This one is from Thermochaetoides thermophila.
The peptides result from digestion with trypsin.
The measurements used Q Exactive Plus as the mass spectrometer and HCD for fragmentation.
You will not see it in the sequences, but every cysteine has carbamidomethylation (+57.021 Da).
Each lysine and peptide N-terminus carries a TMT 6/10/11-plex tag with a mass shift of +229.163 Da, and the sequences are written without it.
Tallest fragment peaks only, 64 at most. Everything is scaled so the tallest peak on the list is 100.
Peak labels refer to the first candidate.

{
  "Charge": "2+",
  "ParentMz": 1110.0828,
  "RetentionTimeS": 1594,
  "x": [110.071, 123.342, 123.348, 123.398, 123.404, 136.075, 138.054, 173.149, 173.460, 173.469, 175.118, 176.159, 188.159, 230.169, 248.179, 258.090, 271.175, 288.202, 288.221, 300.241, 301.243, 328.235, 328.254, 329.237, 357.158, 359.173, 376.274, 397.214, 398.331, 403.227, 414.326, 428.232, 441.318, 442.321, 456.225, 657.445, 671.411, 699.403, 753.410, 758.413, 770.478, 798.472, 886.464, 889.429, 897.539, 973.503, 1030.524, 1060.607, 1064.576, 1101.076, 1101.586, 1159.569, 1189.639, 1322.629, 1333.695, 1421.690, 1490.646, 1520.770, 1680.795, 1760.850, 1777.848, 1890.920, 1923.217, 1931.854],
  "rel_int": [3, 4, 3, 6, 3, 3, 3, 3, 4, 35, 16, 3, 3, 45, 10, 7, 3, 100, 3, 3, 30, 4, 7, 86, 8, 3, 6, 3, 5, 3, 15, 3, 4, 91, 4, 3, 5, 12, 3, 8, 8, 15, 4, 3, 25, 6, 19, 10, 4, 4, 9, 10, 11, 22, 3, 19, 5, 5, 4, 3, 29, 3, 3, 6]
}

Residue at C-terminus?
R, arginine.

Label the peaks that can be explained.
y1 +R 175.118, y2 +I 288.202, y3 +D 403.227, y7 758.413, y8 +Q 886.464, y9 +S 973.503, y10 +G 1030.524, y11 +E 1159.569, y12 +Y 1322.629, y13 +V 1421.690, y14 +V 1520.770, y15 +C 1680.795, y16 +P 1777.848, y16++ 889.429, y17 +L 1890.920, b1 +V 329.237, b2 +L 442.321, b4 +PC 699.403, b5 +V 798.472, b6 +V 897.539, b7 +Y 1060.607, b8 +E 1189.639, b10 +GS 1333.695, y2-NH3 271.175, a1 301.243, a2 414.326, a4 671.411, a5 770.478, p-H2O++ 1101.076, internal-PC 258.090, internal-PCV 357.158, internal-CVV 359.173, internal-PCVV 456.225, Imm-Y 136.075, whole tag 230.169, p-H2O++ isotope 1101.586

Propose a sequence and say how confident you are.
VLPCVVYEGSQGQAVDIR
Probability: 99%
Could also be: none found

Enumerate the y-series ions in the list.
y1, y2, y3, y7, y8, y9, y10, y11, y12, y13, y14, y15, y16 and y17.